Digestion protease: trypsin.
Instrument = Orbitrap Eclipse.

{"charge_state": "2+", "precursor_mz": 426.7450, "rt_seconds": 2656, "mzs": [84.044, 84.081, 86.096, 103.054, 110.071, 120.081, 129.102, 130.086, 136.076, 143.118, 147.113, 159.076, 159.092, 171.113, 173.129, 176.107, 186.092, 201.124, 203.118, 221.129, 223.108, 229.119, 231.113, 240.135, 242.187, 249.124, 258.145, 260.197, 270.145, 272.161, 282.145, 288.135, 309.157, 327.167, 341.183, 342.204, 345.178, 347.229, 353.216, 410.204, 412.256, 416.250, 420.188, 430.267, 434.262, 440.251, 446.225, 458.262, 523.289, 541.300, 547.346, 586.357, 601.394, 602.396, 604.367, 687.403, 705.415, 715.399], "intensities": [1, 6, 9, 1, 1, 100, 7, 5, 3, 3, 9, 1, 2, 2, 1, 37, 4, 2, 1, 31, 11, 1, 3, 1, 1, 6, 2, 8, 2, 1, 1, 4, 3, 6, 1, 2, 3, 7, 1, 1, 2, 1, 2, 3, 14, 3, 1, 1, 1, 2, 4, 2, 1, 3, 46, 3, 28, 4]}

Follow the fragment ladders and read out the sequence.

The precursor at m/z 426.7450 with charge 2+ has a neutral mass of 851.475 Da.

We read the y series from the C-terminus, starting from water plus a proton (19.018):
y1 147.113: +128.095 = K
y2 260.197: +113.084 = L/I
y3 347.229: +87.032 = S
y4 434.262: +87.033 = S
y5 547.346: +113.084 = L/I
y6 604.367: +57.021 = G
y7 705.415: +101.048 = T
Gap from the last y ion to MH+: 147.07 = F

matched_peptide = FTGLSSLK; calculated_mass = 851.475 Da. These steps cannot tell L from I.

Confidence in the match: 99%
Fragment matches:
Imm-K-NH3	84.081
Imm-L/I	86.096
Imm-F	120.081
y1-H2O	129.102
y1-NH3	130.086
int GL-CO	143.118
y1	147.113
int TG	159.076
int GL	171.113
int LS-CO	173.129
int LS	201.124
a2	221.129
b2-H2O	231.113
int GLS-H2O	240.135
y2-H2O	242.187
b2	249.124
int GLS	258.145
y2	260.197
int TGL	272.161
b3-H2O	288.135
int GLSS	345.178
y3	347.229
y4-H2O	416.250
y4	434.262
y5	547.346
y6-H2O	586.357
y6	604.367
y7-H2O	687.403
y7	705.415